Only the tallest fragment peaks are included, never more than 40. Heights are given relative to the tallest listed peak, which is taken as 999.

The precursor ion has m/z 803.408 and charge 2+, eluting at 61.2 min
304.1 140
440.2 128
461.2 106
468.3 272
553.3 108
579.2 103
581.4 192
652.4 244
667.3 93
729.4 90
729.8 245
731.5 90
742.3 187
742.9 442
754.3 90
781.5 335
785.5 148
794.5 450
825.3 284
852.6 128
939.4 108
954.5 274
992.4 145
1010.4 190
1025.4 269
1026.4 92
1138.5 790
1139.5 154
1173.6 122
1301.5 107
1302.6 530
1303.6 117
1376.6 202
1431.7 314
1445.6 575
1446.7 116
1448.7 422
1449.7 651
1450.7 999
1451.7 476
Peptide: [+304.2071]-YLAEASAYEER
ID confidence: confident, 99%
PTMs: a TMTpro tag on the N-terminus | Molecular formula: C65[13C]7H109N15[15N]2O24 | Share of listed intensity explained: 53% | Backbone bonds with an ion: 10 of 10 | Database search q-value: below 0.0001 | Precursor neutral mass: 1604.801 Da
Peak labels:
y10: 1138.5
b9: 1302.6
prec-H2O^2+: 794.5
b4: 781.5
b10: 1431.7
y7: 825.3
y8: 954.5
b1: 468.3
y9: 1025.4
b3: 652.4
b2: 581.4
b7: 1010.4
y10 isotope: 1139.5
y2: 304.1
b5: 852.6
a1: 440.2
b8: 1173.6
b9 isotope: 1303.6
b6: 939.4
a2: 553.3
y4-NH3: 579.2
y5: 667.3
y9 isotope: 1026.4
y6: 754.3

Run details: Biological source: Streptomyces formicae. Sample conditions: material: whole-cell biomass; medium: SFM agar; time: 5 days growth. enzyme=trypsin. These are CID spectra acquired on Orbitrap Eclipse. MS2 resolution: low (0.5 m/z tolerance).